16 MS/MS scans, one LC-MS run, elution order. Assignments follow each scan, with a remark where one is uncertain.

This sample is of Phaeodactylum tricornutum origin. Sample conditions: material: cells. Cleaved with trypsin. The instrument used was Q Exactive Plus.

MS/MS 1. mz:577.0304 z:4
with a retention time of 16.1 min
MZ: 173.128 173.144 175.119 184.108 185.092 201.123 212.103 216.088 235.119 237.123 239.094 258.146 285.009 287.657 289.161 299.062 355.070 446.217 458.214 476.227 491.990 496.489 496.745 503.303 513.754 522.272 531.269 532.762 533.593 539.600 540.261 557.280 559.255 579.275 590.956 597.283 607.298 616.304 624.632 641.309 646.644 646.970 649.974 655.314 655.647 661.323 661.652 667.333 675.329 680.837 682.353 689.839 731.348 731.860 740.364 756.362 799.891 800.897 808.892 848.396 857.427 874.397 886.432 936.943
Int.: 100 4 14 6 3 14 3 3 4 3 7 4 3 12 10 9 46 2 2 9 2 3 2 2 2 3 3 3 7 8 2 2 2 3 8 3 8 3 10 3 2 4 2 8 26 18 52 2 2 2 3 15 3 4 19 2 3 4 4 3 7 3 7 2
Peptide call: TVQTGPH[Carbamidomethyl]TFSMGLTTDRENR
ID confidence: 20%
Also possible: [Carbamidomethyl]-TVQTGPHTFSMGLTTDRENR, probability 10%; TVQTGPHTFSM[Carbamidomethyl]GLTTDRENR, probability 5%
Observed mass: 2304.092 Da
Interpreted peaks, assuming the first: 175.119: y1 | 289.161: y2 | 287.657: y4²⁺ | 446.217: y7²⁺ | 531.269: y9²⁺ | 476.227: y12³⁺ | 201.123: b2 | 513.754: b9²⁺ | 808.892: b15²⁺ | 874.397: y7-NH3 | 799.891: b15-H2O²⁺ | 173.128: a2

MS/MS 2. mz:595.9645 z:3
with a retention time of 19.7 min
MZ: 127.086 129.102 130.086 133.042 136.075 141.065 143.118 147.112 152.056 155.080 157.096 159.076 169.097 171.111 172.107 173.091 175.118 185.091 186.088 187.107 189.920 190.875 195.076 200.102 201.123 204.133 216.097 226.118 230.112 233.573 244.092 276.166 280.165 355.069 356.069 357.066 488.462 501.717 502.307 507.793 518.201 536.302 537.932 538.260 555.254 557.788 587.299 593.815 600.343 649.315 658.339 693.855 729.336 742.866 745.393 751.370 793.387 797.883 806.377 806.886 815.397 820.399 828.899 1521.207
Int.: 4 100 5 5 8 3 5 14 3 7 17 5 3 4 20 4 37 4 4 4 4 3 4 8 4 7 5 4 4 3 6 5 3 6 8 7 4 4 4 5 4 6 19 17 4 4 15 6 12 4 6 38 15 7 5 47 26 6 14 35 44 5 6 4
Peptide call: GVQDAED[Carbamidomethyl]RLNEAQKR
ID confidence: 65%
Observed mass: 1784.872 Da
Interpreted peaks: 175.118: y1 | 502.307: y4 | 745.393: y6 | 507.793: y8²⁺ | 593.815: y9²⁺ | 658.339: y10²⁺ | 693.855: y11²⁺ | 751.370: y12²⁺ | 815.397: y13²⁺ | 157.096: b2 | 806.886: y13-NH3²⁺ | 129.102: a2 | 172.107: internal AQ-CO | 200.102: internal AQ | 216.097: internal QD-CO | 244.092: internal QD

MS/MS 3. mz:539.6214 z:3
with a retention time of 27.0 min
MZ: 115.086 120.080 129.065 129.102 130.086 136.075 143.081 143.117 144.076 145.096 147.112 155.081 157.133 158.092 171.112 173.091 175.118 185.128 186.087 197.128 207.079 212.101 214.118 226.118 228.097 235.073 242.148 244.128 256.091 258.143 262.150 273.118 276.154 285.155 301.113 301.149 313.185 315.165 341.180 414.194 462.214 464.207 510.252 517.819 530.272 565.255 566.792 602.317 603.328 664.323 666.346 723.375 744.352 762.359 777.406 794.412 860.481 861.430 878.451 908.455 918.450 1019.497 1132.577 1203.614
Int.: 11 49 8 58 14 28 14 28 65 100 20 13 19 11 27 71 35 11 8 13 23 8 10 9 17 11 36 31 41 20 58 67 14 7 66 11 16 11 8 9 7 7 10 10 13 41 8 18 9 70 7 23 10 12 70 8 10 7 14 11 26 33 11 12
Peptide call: TAAAVALTGVD[Carbamidomethyl]KADEK
ID confidence: 50%
Also possible: TAAAVALTGVDK[Carbamidomethyl]ADEK, probability 15%; TAAAVALTGVDKAD[Carbamidomethyl]EK, probability 10%
Observed mass: 1615.842 Da
Interpreted peaks, assuming the first: 147.112: y1 | 276.154: y2 | 462.214: y4 | 762.359: y6 | 861.430: y7 | 918.450: y8 | 1019.497: y9 | 510.252: y9²⁺ | 1132.577: y10 | 566.792: y10²⁺ | 1203.614: y11 | 602.317: y11²⁺ | 173.091: b2 | 244.128: b3 | 315.165: b4 | 129.102: y1-H2O | 130.086: y1-NH3 | 258.143: y2-H2O | 744.352: y6-H2O | 155.081: b2-H2O | 226.118: b3-H2O | 145.096: a2 | 214.118: internal AAA | 242.148: internal AAV | 313.185: internal AAAV

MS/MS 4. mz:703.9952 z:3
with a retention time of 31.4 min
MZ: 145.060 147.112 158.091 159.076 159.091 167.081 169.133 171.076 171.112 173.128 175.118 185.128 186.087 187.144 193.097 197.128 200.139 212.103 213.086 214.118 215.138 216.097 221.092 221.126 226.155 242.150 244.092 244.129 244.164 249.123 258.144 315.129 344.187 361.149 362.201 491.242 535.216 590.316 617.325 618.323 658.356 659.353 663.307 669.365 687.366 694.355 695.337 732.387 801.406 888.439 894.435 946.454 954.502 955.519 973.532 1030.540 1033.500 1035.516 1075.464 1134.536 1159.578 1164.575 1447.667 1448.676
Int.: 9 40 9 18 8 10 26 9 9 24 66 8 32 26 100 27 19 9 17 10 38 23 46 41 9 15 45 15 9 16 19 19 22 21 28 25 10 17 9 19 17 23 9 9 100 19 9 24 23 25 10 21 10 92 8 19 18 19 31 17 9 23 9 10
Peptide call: GYAD[Carbamidomethyl]AKPDAEFSNPVESQK
ID confidence: 65%
Also possible: [Carbamidomethyl]-GYADAKPDAEFSNPVESQK, probability 5%
Observed mass: 2108.964 Da
Interpreted peaks, assuming the first: 147.112: y1 | 362.201: y3 | 491.242: y4 | 590.316: y5 | 687.366: y6 | 344.187: y6²⁺ | 801.406: y7 | 888.439: y8 | 1035.516: y9 | 1447.667: y13 | 221.092: b2 | 535.216: b5 | 663.307: b6 | 1075.464: b10 | 258.144: y2-NH3 | 669.365: y6-H2O | 193.097: a2 | 315.129: internal AD[Carbamidomethyl]A | 1448.676: y13 iso1

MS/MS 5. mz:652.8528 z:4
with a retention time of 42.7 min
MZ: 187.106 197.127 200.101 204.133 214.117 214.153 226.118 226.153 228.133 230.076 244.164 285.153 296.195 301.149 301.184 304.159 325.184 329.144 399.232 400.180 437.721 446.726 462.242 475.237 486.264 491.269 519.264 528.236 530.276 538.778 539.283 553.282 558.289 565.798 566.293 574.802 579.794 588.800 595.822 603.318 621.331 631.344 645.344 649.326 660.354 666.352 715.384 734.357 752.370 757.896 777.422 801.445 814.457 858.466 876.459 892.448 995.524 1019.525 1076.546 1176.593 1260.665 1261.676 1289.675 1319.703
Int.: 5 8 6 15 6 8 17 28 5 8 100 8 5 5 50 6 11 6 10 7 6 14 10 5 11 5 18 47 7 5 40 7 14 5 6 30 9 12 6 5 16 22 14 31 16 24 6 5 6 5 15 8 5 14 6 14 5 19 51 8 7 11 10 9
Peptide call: RIESYKDGGVAIPQVHPVVFD[Carbamidomethyl]PK
ID confidence: 40%
Also possible: RIESYKDGGVAIPQVH[Carbamidomethyl]PVVFDPK, probability 30%
Observed mass: 2607.382 Da
Interpreted peaks, assuming the first: 244.164: y2 | 858.466: y7 | 995.524: y8 | 1319.703: y11 | 660.354: y11²⁺ | 399.232: b3 | 486.264: b4 | 649.326: b5 | 777.422: b6 | 892.448: b7 | 446.726: b7²⁺ | 475.237: b8²⁺ | 553.282: b10²⁺ | 1176.593: b11 | 588.800: b11²⁺ | 1289.675: b12 | 645.344: b12²⁺ | 757.896: b14²⁺ | 226.153: y2-H2O | 539.283: y9-NH3²⁺ | 603.318: y10-NH3²⁺ | 437.721: b7-H2O²⁺ | 579.794: b11-H2O²⁺ | 621.331: a5 | 1261.676: a12 | 214.117: internal GGV | 228.133: internal GVA | 230.076: internal DGG | 285.153: internal GGVA | 296.195: internal PVV | 301.149: internal KDG | 325.184: internal PQV | 329.144: internal DGGV | 462.242: internal PQVH

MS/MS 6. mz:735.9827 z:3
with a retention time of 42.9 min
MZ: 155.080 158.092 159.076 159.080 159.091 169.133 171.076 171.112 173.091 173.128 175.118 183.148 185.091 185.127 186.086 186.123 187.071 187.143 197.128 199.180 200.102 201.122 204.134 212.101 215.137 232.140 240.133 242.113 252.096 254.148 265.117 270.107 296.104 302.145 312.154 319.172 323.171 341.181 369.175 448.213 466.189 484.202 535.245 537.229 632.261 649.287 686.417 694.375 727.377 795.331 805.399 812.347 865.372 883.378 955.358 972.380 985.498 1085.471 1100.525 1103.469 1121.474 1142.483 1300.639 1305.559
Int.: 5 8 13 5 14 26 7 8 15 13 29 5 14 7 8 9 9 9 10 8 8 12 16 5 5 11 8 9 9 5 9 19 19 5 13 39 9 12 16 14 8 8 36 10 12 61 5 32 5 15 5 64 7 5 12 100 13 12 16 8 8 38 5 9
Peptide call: none found
Observed mass: 2204.926 Da

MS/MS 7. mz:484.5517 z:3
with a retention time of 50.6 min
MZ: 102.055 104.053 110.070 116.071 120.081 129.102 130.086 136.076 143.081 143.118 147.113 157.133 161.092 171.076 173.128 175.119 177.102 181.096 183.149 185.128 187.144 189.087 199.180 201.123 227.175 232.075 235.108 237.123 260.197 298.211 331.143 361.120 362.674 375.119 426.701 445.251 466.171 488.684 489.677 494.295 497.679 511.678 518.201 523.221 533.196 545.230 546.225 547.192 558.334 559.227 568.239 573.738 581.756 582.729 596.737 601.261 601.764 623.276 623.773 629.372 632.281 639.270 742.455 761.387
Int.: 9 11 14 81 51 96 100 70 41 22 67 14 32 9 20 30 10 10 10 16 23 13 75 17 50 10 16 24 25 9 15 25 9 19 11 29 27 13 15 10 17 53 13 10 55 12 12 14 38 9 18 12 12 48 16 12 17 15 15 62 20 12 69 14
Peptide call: STTYEEIC[Carbamidomethyl]AVIK + a calcium ion in place of two protons (+37.947 Da) (site open)
ID confidence: 40%
Observed mass: 1450.633 Da
Interpreted peaks: 147.113: y1 | 260.197: y2 | 581.756: y9²⁺ | 632.281: y10²⁺ | 189.087: b2 | 129.102: y1-H2O | 130.086: y1-NH3 | 623.276: y10-H2O²⁺ | 623.773: y10-NH3²⁺ | 171.076: b2-H2O | 161.092: a2 | 331.143: internal C[Carbamidomethyl]AV | 102.055: imm E | 136.076: imm Y

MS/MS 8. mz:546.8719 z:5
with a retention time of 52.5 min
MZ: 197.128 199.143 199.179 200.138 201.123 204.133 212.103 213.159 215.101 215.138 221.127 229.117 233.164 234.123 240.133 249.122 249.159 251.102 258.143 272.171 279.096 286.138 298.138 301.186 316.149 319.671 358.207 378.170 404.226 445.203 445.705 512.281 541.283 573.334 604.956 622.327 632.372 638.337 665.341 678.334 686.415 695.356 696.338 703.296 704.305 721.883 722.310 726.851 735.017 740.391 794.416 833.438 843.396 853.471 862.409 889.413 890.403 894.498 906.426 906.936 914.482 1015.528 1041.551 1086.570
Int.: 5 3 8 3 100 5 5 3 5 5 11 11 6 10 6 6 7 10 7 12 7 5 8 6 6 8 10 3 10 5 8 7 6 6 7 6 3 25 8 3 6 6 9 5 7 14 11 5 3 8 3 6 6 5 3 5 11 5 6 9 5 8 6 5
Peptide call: DISLVDYIAC[Carbamidomethyl]KGDH[Carbamidomethyl]ATYLPHTAGR
ID confidence: 25%
Also possible: DISLVDYIAC[Carbamidomethyl]KGD[Carbamidomethyl]HATYLPHTAGR, probability 10%
Observed mass: 2729.323 Da
Interpreted peaks, assuming the first: 404.226: y4 | 541.283: y5 | 638.337: y6 | 319.671: y6²⁺ | 914.482: y8 | 1015.528: y9 | 1086.570: y10 | 726.851: y13²⁺ | 906.426: y16²⁺ | 735.017: y19³⁺ | 229.117: b2 | 316.149: b3 | 862.409: y15-NH3²⁺ | 298.138: b3-H2O | 201.123: a2 | 906.936: y16²⁺ iso1

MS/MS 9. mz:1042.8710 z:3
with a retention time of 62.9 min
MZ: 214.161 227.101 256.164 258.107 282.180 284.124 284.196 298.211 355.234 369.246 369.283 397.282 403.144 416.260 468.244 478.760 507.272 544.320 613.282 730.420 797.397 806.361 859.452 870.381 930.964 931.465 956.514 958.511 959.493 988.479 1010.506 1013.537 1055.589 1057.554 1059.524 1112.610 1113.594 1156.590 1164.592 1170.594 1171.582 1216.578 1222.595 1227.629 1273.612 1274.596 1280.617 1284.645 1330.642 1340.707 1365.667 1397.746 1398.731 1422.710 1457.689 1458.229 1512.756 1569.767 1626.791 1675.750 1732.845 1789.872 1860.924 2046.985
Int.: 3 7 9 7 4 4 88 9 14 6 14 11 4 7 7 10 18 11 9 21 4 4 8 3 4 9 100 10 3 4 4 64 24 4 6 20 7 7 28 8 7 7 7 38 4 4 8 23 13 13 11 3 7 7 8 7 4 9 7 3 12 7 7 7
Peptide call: VLAIATDDPLAEKYND[Carbamidomethyl]IGDVPESVQAGIR
ID confidence: 50%
Also possible: VLAIATDDPLAE[Carbamidomethyl]KYNDIGDVPESVQAGIR, probability 15%
Observed mass: 3125.591 Da
Interpreted peaks, assuming the first: 416.260: y4 | 544.320: y5 | 730.420: y7 | 859.452: y8 | 956.514: y9 | 478.760: y9²⁺ | 1055.589: y10 | 1170.594: y11 | 1227.629: y12 | 1340.707: y13 | 1512.756: y14 | 1626.791: y15 | 1789.872: y16 | 959.493: y17²⁺ | 2046.985: y18 | 1059.524: y19²⁺ | 1164.592: y21²⁺ | 1365.667: y25²⁺ | 284.196: b3 | 397.282: b4 | 369.283: a4 | 227.101: internal PE | 256.164: internal AIA | 282.180: internal PLA | 298.211: internal LAI | 369.246: internal LAIA | 403.144: internal ATDD

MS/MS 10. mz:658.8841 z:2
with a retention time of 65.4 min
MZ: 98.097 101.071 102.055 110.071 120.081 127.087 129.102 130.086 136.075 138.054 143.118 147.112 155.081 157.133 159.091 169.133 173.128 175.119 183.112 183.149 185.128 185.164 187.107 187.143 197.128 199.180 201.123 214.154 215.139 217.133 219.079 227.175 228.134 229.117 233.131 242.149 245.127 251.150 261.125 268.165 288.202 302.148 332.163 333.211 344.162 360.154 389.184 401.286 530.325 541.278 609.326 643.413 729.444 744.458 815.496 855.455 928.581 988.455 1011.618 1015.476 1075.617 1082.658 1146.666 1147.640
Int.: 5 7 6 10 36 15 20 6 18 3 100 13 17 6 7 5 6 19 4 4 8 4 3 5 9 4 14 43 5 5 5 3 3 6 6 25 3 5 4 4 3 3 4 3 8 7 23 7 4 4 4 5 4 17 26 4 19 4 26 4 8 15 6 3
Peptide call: [Carbamidomethyl]-LAM[Oxidation]LATLELLR
ID confidence: 70%
Observed mass: 1315.754 Da
Interpreted peaks: 175.119: y1 | 288.202: y2 | 401.286: y3 | 530.325: y4 | 643.413: y5 | 744.458: y6 | 815.496: y7 | 928.581: y8 | 1075.617: y9 | 242.149: b2 | 389.184: b3 | 1011.618: y9-CH4SO | 1082.658: y10-CH4SO | 143.118: a1 | 214.154: a2 | 157.133: internal LA-CO | 185.128: internal LA | 187.143: internal TL-CO | 197.128: internal TL-H2O | 199.180: internal LL-CO | 215.139: internal TL | 219.079: internal AM[Oxidation] | 227.175: internal LL | 233.131: internal M[Oxidation]L-CO | 261.125: internal M[Oxidation]L | 332.163: internal AM[Oxidation]L | 102.055: imm E

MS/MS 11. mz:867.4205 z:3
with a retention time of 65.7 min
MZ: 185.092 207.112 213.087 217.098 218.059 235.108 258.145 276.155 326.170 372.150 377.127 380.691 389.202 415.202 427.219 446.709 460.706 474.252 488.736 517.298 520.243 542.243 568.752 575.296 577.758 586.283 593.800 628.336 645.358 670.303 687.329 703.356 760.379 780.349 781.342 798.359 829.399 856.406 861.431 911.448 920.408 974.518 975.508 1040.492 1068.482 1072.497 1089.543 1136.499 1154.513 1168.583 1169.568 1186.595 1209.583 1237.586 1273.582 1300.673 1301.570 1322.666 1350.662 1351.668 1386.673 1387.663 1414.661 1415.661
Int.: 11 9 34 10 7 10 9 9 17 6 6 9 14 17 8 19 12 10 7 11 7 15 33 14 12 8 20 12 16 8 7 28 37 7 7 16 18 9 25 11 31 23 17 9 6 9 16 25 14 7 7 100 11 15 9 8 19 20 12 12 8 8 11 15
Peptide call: [Carbamidomethyl]-M[Oxidation]RLTQGC[Carbamidomethyl]FSFLPDLTDQQIEK
ID confidence: 70%
Observed mass: 2599.240 Da
Interpreted peaks: 276.155: y2 | 517.298: y4 | 645.358: y5 | 861.431: y7 | 974.518: y8 | 1089.543: y9 | 1186.595: y10 | 593.800: y10²⁺ | 474.252: b3 | 575.296: b4 | 703.356: b5 | 760.379: b6 | 380.691: b6²⁺ | 920.408: b7 | 460.706: b7²⁺ | 1154.513: b9 | 577.758: b9²⁺ | 1301.570: b10 | 1414.661: b11 | 258.145: y2-H2O | 628.336: y5-NH3 | 1168.583: y10-H2O | 1169.568: y10-NH3 | 856.406: b7-CH4SO | 1136.499: b9-H2O | 568.752: b9-H2O²⁺ | 1237.586: b10-CH4SO | 1350.662: b11-CH4SO | 1273.582: a10 | 1386.673: a11 | 185.092: internal PD-CO | 207.112: internal FS-CO | 213.087: internal PD | 217.098: internal FS-H2O | 218.059: internal GC[Carbamidomethyl] | 235.108: internal FS | 326.170: internal LPD | 372.150: internal DQQ | 427.219: internal PDLT | 542.243: internal PDLTD | 670.303: internal PDLTDQ | 1351.668: b11-CH4SO iso1 | 1415.661: b11 iso1

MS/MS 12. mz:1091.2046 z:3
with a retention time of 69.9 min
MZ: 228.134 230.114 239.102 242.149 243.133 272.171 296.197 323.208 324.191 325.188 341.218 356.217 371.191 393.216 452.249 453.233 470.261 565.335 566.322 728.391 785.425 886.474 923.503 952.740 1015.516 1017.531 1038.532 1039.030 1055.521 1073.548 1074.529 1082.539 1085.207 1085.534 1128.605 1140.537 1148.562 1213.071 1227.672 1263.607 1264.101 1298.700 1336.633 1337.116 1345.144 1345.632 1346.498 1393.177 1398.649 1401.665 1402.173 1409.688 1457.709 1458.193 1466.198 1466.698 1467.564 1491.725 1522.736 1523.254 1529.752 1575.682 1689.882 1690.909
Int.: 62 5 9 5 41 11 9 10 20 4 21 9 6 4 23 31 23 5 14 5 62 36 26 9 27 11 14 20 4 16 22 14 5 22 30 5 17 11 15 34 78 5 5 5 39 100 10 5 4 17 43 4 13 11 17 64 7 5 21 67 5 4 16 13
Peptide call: QVIELYTEDGM[Dioxidation]DRPFFAVIETPGSGNVVR
ID confidence: 55%
Observed mass: 3270.592 Da
Interpreted peaks: 785.425: y8 | 393.216: y8²⁺ | 886.474: y9 | 1015.516: y10 | 1128.605: y11 | 1227.672: y12 | 1298.700: y13 | 1689.882: y16 | 923.503: y17²⁺ | 1213.071: y22²⁺ | 1263.607: y23²⁺ | 1345.144: y24²⁺ | 1401.665: y25²⁺ | 1466.198: y26²⁺ | 1522.736: y27²⁺ | 228.134: b2 | 341.218: b3 | 470.261: b4 | 1148.562: b10 | 1393.177: b25²⁺ | 1082.539: y20-NH3²⁺ | 1336.633: y24-NH3²⁺ | 323.208: b3-H2O | 324.191: b3-NH3 | 452.249: b4-H2O | 453.233: b4-NH3 | 565.335: b5-H2O | 566.322: b5-NH3 | 728.391: b6-H2O | 1085.207: precursor-H2O³⁺ | 1085.534: precursor-NH3³⁺ | 243.133: internal IE | 356.217: internal IEL | 1264.101: y23²⁺ iso1 | 1402.173: y25²⁺ iso1

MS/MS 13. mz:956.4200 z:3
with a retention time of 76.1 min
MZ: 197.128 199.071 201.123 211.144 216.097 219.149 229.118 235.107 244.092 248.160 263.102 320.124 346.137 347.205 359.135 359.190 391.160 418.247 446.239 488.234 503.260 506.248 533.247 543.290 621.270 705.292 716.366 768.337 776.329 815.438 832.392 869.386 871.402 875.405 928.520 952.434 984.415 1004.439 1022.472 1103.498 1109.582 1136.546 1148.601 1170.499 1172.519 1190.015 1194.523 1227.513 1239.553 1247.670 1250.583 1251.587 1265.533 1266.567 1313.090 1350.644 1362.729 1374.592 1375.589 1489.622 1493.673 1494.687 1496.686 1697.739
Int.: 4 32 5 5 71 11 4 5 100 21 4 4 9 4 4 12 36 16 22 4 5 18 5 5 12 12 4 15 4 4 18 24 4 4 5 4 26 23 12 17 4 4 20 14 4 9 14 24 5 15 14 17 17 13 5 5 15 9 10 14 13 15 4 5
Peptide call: [Carbamidomethyl]-GEFVGDFRNDAIDFGWDTFDEETK
ID confidence: 65%
Also possible: GE[Carbamidomethyl]FVGDFRNDAIDFGWDTFDEETK, probability 10%
Observed mass: 2866.238 Da
Interpreted peaks, assuming the first: 248.160: y2 | 506.248: y4 | 621.270: y5 | 768.337: y6 | 869.386: y7 | 984.415: y8 | 1170.499: y9 | 1227.513: y10 | 1374.592: y11 | 1489.622: y12 | 1103.498: y18²⁺ | 244.092: b2 | 391.160: b3 | 1194.523: b10 | 1265.533: b11 | 1493.673: b13 | 1697.739: b15 | 359.190: y3-H2O | 488.234: y4-H2O | 1172.519: b20-H2O²⁺ | 216.097: a2 | 201.123: internal ID-CO | 229.118: internal ID | 235.107: internal DF-CO | 263.102: internal DF | 320.124: internal GDF | 359.135: internal GWD | 533.247: internal DFRN | 1375.589: y11 iso1 | 1494.687: b13 iso1

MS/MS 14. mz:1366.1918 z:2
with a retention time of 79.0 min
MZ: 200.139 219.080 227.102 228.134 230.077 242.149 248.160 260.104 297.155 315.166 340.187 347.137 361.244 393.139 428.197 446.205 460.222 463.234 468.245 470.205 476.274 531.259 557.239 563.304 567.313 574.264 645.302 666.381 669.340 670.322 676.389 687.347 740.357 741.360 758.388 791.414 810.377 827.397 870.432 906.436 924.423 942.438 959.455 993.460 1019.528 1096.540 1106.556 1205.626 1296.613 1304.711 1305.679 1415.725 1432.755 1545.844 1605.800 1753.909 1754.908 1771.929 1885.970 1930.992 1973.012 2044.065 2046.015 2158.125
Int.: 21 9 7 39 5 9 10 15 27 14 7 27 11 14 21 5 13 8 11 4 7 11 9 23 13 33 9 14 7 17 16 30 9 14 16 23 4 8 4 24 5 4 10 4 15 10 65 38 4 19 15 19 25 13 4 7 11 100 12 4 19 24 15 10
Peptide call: NISMQIASNPEIQVVSLDDISDLTK with an M+1 precursor
ID confidence: 90%
Elemental formula: C116H196N30O43S; From protein: Elongation factor Ts, chloroplastic (tsf, Q9TK50); Observed mass: 2730.369 Da (M+1 peak)
Interpreted peaks: 248.160: y2 | 361.244: y3 | 476.274: y4 | 563.304: y5 | 676.389: y6 | 791.414: y7 | 906.436: y8 | 1019.528: y9 | 1106.556: y10 | 1205.626: y11 | 1304.711: y12 | 1432.755: y13 | 1545.844: y14 | 1771.929: y16 | 1885.970: y17 | 1973.012: y18 | 2044.065: y19 | 228.134: b2 | 315.166: b3 | 446.205: b4 | 574.264: b5 | 687.347: b6 | 758.388: b7 | 959.455: b9 | 1415.725: y13-NH3 | 1753.909: y16-H2O | 1754.908: y16-NH3 | 297.155: b3-H2O | 428.197: b4-H2O | 557.239: b5-NH3 | 669.340: b6-H2O | 670.322: b6-NH3 | 741.360: b7-NH3 | 827.397: b8-H2O | 942.438: b9-NH3 | 200.139: a2 | 219.080: internal SM | 227.102: internal PE | 242.149: internal QI | 260.104: internal MQ | 340.187: internal PEI | 347.137: internal SMQ | 460.222: internal ISMQ | 468.245: internal PEIQ | 567.313: internal PEIQV | 666.381: internal PEIQVV

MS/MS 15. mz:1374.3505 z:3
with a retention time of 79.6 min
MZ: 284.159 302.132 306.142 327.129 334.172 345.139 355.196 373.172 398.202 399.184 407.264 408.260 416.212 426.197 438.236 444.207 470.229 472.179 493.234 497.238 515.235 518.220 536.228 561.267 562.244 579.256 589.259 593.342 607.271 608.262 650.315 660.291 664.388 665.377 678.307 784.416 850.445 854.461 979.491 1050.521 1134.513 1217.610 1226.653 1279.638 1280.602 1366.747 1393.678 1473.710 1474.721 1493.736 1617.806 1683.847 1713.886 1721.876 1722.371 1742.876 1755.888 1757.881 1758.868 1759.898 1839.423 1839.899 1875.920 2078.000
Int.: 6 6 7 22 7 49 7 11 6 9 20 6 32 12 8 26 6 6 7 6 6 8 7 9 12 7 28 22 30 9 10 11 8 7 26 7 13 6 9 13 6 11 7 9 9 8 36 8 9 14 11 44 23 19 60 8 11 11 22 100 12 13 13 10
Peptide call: AASDVYAPISGTVVEIN[Deamidated]DKLSDDPGLVNTQAEGEAWFIK
ID confidence: 65%
Also possible: AASDVYAPISGTVVEINDKLSDDPGLVNTQAEGEAWFIK with an M+1 precursor, probability 5%
Observed mass: 4120.030 Da
Interpreted peaks, assuming the first: 407.264: y3 | 593.342: y4 | 664.388: y5 | 850.445: y7 | 979.491: y8 | 1050.521: y9 | 1279.638: y11 | 1393.678: y12 | 1759.898: y16 | 1722.371: y32²⁺ | 1757.881: y33²⁺ | 1839.423: y34²⁺ | 345.139: b4 | 444.207: b5 | 607.271: b6 | 678.307: b7 | 1474.721: y13-H2O | 1742.876: y16-NH3 | 327.129: b4-H2O | 426.197: b5-H2O | 589.259: b6-H2O | 660.291: b7-H2O | 416.212: a5 | 650.315: a7 | 302.132: internal SDV | 355.196: internal PISG | 373.172: internal ASDV

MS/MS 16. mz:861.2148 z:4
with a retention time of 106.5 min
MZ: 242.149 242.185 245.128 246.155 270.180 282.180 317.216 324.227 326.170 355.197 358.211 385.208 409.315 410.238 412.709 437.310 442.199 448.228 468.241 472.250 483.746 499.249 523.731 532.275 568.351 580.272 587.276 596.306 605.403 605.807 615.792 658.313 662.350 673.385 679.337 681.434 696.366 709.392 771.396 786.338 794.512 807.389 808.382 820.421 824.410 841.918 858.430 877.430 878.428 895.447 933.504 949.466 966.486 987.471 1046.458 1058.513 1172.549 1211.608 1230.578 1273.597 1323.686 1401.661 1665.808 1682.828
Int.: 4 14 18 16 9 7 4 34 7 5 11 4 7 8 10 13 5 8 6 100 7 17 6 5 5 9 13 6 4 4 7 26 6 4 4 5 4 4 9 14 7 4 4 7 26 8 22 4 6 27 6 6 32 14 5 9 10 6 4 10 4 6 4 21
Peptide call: [Carbamidomethyl]-LVDNPLDAAPFLPLLLPALQTNAESIADPEAR
ID confidence: 60%
Also possible: LVD[Carbamidomethyl]NPLDAAPFLPLLLPALQTNAESIADPEAR, probability 5%
Observed mass: 3440.830 Da
Interpreted peaks, assuming the first: 246.155: y2 | 472.250: y4 | 587.276: y5 | 658.313: y6 | 771.396: y7 | 858.430: y8 | 987.471: y9 | 1058.513: y10 | 1172.549: y11 | 1273.597: y12 | 1401.661: y13 | 1682.828: y16 | 841.918: y16²⁺ | 270.180: b2 | 385.208: b3 | 499.249: b4 | 596.306: b5 | 709.392: b6 | 824.410: b7 | 895.447: b8 | 966.486: b9 | 1323.686: b12 | 1665.808: y16-NH3 | 807.389: b7-NH3 | 877.430: b8-H2O | 878.428: b8-NH3 | 949.466: b9-NH3 | 242.185: a2 | 242.149: internal LQ | 245.128: internal PF | 282.180: internal LPA | 324.227: internal LPL | 326.170: internal PLD | 358.211: internal PFL | 410.238: internal PALQ | 437.310: internal LPLL | 468.241: internal PLDAA | 568.351: internal PFLPL | 605.403: internal PLLLPA | 681.434: internal PFLPLL